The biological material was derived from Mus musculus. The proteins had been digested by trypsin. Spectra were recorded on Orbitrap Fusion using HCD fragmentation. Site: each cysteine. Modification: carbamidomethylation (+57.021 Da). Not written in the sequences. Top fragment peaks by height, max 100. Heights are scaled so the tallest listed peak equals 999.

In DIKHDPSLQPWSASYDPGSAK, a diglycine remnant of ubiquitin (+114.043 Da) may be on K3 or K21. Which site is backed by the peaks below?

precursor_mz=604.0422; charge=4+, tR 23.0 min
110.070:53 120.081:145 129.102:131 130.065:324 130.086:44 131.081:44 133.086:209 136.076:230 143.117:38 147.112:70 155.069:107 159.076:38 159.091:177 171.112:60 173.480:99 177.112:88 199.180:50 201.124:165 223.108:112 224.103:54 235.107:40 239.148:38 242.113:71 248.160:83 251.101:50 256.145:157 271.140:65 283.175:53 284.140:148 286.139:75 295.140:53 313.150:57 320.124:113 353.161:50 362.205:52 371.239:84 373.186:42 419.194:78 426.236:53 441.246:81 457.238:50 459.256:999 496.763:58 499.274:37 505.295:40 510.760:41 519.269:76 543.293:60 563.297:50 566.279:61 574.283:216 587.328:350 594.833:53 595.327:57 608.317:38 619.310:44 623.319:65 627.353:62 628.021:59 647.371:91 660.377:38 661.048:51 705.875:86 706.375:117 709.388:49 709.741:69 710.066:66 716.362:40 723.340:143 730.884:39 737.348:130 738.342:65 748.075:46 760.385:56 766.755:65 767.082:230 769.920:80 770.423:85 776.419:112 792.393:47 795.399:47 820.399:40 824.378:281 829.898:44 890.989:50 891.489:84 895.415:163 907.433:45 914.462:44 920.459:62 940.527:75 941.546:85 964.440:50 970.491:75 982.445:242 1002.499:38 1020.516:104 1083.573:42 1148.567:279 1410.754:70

Site = K3; peptide = DIK[+114.0429]HDPSLQPWSASYDPGSAK. Compatible with y5 at 459.256, y8 at 824.378 and b9 at 1148.567: K3. Not compatible: K21.

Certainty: 0.99
Annotation:
mz,ion
110.070,H immonium
129.102,y1-H2O
130.086,y1-NH3
131.081,SA-CO internal
136.076,Y immonium
147.112,y1
159.076,SA internal
159.091,W immonium
201.124,a2
223.108,SY-CO internal
224.103,PGS-H2O internal
242.113,PGS internal
251.101,SY internal
256.145,PW-CO internal
284.140,PW internal
313.150,PGSA internal
362.205,y4
426.236,PSLQ internal
441.246,y5-H2O
459.256,y5
510.760,b8²⁺
566.279,b9-NH3²⁺
574.283,y6
608.317,b4
623.319,b10²⁺
716.362,b11²⁺
723.340,b5
737.348,y7
795.399,b13²⁺
820.399,b6
824.378,y8
829.898,b14-H2O²⁺
895.415,y9
907.433,b7
964.440,y10-H2O
982.445,y10
1002.499,b8-H2O
1020.516,b8
1148.567,b9